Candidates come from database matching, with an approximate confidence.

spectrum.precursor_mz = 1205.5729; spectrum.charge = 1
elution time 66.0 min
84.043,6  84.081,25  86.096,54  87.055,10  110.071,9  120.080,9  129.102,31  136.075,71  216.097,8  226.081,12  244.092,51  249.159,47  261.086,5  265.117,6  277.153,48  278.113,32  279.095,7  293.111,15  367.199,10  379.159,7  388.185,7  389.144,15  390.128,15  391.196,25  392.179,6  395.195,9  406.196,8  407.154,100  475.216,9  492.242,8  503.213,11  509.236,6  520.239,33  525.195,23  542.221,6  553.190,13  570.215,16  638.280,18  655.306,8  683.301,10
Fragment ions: {"277.153": "b2 +IY", "391.196": "b3 +N", "520.239": "b4 +E", "683.301": "b5 +Y", "392.179": "y3-18", "503.213": "b4-17", "249.159": "a2", "492.242": "a4", "655.306": "a5", "388.185": "internal EYI-18", "389.144": "internal YNE-18", "406.196": "internal EYI", "407.154": "internal YNE", "86.096": "Imm-L/I", "87.055": "Imm-N", "136.075": "Imm-Y"}
Peptide: IYNEYIYDL
Probability: 0.98
Molecular formula: C58H80N10O18; Monoisotopic mass: 1204.5652 Da; Intensity explained: 57%; Backbone bonds with an ion: 4 of 8; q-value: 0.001; Source protein: Kinesin-like protein KIF20B (KIF20B, Q96Q89); Residues: 278-286; Organism: Homo sapiens

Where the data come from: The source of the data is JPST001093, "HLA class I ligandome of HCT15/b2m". Species sampled: Homo sapiens. Proteolytic digestion was not part of the sample preparation. Instrument used: Q Exactive.